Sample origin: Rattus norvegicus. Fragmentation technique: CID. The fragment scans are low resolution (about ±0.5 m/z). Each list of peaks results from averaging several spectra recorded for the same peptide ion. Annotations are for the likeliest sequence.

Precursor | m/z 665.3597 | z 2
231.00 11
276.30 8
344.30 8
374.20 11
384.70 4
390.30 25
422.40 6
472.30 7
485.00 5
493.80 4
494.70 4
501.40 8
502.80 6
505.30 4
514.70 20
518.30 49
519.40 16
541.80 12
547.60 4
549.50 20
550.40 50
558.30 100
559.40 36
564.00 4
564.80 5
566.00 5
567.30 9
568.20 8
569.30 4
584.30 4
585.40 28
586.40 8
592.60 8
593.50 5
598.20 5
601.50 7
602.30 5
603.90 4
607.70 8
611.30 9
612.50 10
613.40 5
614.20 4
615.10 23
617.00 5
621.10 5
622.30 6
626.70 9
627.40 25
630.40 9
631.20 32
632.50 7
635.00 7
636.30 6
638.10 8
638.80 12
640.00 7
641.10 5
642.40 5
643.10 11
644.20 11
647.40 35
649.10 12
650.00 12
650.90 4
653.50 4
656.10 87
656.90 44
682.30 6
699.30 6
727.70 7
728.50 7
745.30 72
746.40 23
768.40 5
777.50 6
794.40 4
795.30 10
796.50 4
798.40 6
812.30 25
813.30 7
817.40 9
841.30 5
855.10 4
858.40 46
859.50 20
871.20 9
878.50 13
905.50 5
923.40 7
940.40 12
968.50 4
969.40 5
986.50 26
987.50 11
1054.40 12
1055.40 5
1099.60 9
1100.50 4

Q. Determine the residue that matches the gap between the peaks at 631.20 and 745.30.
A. It works out to 114.10, which fits asparagine (N) (residue mass 114.04).

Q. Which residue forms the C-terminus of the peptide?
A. It is arginine (R).

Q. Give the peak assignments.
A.
ion	m/z
y(2) +TR	276.30
y(3) +N	390.30
y(4) +Q	518.30
y(5) +I	631.20
y(6) +N	745.30
y(7) +I	858.40
y(8) +Q	986.50
y(9) +L	1099.60
y(9) 2+	550.40
y(10) 2+ +E	615.10
b(2) +TE	231.00
b(3) +L	344.30
b(4) +Q	472.30
b(5) +I	585.40
b(6) +N	699.30
b(7) +I	812.30
b(8) +Q	940.40
b(9) +N	1054.40
y(8)-H2O	968.50
y(8)-NH3	969.40
b(5)-H2O	567.30
b(6)-NH3	682.30
b(7)-H2O	794.40
b(7)-NH3	795.30
b(8)-NH3	923.40
parent-H2O 2+	656.10
y(4) isotope	519.40
b(5) isotope	586.40
y(6) isotope	746.40
b(7) isotope	813.30
y(7) isotope	859.50
y(8) isotope	987.50
b(9) isotope	1055.40
y(9) isotope	1100.50

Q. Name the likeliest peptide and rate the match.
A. {"TELQINIQNTR": "near certain"}